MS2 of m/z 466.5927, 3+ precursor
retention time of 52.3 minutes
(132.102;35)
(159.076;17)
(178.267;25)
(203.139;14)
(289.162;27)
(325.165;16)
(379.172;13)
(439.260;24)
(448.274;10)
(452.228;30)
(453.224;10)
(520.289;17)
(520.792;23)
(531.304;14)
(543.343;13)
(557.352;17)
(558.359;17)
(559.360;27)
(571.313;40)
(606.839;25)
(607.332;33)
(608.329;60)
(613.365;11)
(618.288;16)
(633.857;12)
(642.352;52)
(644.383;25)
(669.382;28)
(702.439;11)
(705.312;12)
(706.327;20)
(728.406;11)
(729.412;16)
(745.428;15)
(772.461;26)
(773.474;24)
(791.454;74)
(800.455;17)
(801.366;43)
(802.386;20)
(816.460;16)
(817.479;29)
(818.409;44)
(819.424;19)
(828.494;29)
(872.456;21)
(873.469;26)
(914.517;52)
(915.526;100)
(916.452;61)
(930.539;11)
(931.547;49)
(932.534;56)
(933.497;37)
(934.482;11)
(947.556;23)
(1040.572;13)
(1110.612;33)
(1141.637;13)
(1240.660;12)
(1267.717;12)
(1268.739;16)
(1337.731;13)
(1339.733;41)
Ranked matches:
1. DRYRRIYTAAL	secure
Modified residues: none
Theoretical neutral mass: 1396.7575 Da
Precursor mass error: -0.9 ppm
Backbone bonds with an ion: 9 of 10
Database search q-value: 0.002
Observed mass: 1396.756 Da
Residues the ladder does not order: R5-I6
Matched peaks: y1 at 132.102, y2 at 203.139, z7 at 791.454, z8 at 947.556, z9 at 1110.612, z10^2+ at 633.857, c2 at 289.162, c3 at 452.228, c4 at 608.329, c6^2+ at 439.260, c7 at 1040.572, c7^2+ at 520.792, c8 at 1141.637, c8^2+ at 571.313, c9^2+ at 606.839, c10^2+ at 642.352

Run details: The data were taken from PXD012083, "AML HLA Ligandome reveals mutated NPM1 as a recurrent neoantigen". The biological material was derived from Homo sapiens. The study profiles HLA class I and class II (HLA-DR) ligandomes of primary acute myeloid leukemia tumor samples and two AML cell lines to look for endogenous neoantigens from recurrent shared mutations such as NPM1. Thirteen patient PBMC samples were each measured three times with complementary acquisition methods on an Orbitrap Elite, and the cell lines were measured on a Fusion Lumos. Sample conditions: clinical group: acute myeloid leukemia; extract: HLA-bound peptides (immunoprecipitation). Enzyme: none (no digestion step). Ion dissociation was performed by EThcD.